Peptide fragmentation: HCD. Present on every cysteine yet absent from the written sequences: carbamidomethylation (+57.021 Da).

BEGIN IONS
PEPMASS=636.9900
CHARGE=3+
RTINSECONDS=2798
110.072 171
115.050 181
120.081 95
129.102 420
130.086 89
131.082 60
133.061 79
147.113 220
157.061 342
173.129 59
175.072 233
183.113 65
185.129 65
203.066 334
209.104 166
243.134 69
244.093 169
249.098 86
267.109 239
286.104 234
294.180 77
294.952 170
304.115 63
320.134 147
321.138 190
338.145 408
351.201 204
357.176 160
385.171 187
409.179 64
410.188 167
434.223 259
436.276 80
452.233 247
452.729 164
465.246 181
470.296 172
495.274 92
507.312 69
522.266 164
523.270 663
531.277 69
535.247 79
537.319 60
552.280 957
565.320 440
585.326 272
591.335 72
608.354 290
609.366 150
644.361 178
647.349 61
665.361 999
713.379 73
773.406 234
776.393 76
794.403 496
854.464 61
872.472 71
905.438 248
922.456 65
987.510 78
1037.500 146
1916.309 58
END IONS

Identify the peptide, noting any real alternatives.
SDTVKLEVDQELSNGFK
Confidence: 99%

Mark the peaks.
- 147.11: y1+
- 294.18: y2+
- 351.20: y3+
- 465.25: y4+
- 552.28: y5+
- 665.36: y6+
- 794.40: y7+
- 922.46: y8+
- 1037.50: y9+
- 203.07: b2+
- 304.12: b3+
- 531.28: b5+
- 644.36: b6+
- 773.41: b7+
- 872.47: b8+
- 987.51: b9+
- 129.10: y1-H2O+
- 130.09: y1-NH3+
- 535.25: y5-NH3+
- 647.35: y6-H2O+
- 776.39: y7-H2O+
- 905.44: y8-NH3+
- 452.73: y8-H2O++
- 286.10: b3-H2O+
- 385.17: b4-H2O+
- 854.46: b8-H2O+
- 175.07: a2+
- 243.13: LE internal
- 244.09: DQ internal
- 470.30: VKLE internal
- 120.08: imm(F)